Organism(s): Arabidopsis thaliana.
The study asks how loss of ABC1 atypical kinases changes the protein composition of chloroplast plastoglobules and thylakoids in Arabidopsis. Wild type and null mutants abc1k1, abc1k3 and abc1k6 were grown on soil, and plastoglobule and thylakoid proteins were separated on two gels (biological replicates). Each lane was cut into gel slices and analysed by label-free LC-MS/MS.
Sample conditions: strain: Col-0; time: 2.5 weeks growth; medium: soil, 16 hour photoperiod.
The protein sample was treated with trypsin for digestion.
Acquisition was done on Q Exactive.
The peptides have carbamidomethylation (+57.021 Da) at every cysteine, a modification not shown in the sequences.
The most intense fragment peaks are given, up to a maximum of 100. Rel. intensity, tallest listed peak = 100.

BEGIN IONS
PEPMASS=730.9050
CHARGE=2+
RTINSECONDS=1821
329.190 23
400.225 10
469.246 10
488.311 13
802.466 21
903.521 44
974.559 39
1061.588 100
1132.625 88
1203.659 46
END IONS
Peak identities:
400.225  b5
469.246  b6-H2O
488.311  y4
802.466  y7
903.521  y8
974.559  y9
1061.588  y10
1132.625  y11
1203.659  y12
Peptide candidates:
1. SGLAASATSQVLVEK	99%
Mods: none; Error: +4.9 ppm; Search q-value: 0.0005; Precursor neutral mass: 1459.795 Da; Order not fixed by the main ion series: S1-L3, S9-V11, L12-K15